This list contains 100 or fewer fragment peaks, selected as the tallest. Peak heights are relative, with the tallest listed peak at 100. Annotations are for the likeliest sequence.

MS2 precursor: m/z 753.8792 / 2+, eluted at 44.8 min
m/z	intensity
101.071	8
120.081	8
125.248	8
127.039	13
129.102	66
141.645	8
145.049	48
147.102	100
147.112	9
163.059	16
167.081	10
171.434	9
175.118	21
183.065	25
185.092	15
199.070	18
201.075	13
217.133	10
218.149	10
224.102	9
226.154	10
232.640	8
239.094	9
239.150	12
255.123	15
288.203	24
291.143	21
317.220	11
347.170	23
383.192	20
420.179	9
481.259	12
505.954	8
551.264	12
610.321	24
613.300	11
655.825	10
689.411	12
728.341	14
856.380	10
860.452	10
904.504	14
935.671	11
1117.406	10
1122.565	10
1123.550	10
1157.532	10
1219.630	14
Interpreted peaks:
y1 +K	147.112
y2 +A	218.149
y3 +V	317.220
y7	689.411
y9 +SQ	904.504
y11 +SM	1122.565
y12 +P	1219.630
y12++	610.321
y1-H2O	129.102
b2-H2O	199.070
imm Q	101.071
Best hit: ESAPSMSQTTAVVAK
Match confidence: firm
Other contenders: n/a
PTMs: none
Elemental formula: C62H107N17O24S
Calculated mass: 1505.7396 Da
Share of listed intensity explained: 25%
Cleavages seen: 7 of 14
Protein match: MIR domain-containing protein (CHLRE_16g665450v5, A0A2K3CTW4)
Residues: 1880-1894
Precursor neutral mass: 1505.744 Da
Order not fixed by the main ion series: E1-A3, S5-M6, S7-Q8, T9-V12

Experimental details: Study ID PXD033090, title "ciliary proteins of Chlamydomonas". The sample is from Chlamydomonas reinhardtii. Experimental condition: strain: 21gr (CC-1690, mt+); genotype: wild type; material: cilia. The protein sample was treated with trypsin for digestion. MS instrument: Q Exactive HF | fragmentation: HCD.